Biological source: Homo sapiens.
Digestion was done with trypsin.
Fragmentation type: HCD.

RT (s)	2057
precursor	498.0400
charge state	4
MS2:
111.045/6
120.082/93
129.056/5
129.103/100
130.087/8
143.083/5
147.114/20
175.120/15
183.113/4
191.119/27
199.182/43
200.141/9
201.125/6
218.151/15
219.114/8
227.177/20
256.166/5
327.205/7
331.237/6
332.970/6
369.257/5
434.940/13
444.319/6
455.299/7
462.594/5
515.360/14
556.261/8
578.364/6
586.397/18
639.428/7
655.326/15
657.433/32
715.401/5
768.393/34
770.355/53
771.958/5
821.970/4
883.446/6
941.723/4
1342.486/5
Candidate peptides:
* FAKTKEEVEAAKAAALLAK, very likely, 90%
PTMs: none | Theoretical neutral mass: 1988.1306 Da | Precursor mass error: +0.1 ppm | Explained intensity: 58% | Species: Homo sapiens | Stretches of unproven order: F1-A2, T4-E7, V8-K12
Matched peaks: 147.114 y1, 218.151 y2, 331.237 y3, 444.319 y4, 515.360 y5, 586.397 y6, 657.433 y7, 578.364 y12(2+), 821.970 y16(2+), 219.114 b2, 129.103 y1-H2O, 130.087 y1-NH3, 200.141 y2-H2O, 201.125 y2-NH3, 191.119 a2, 256.166 int(AAL), 327.205 int(AAAL), 120.082 imm(F)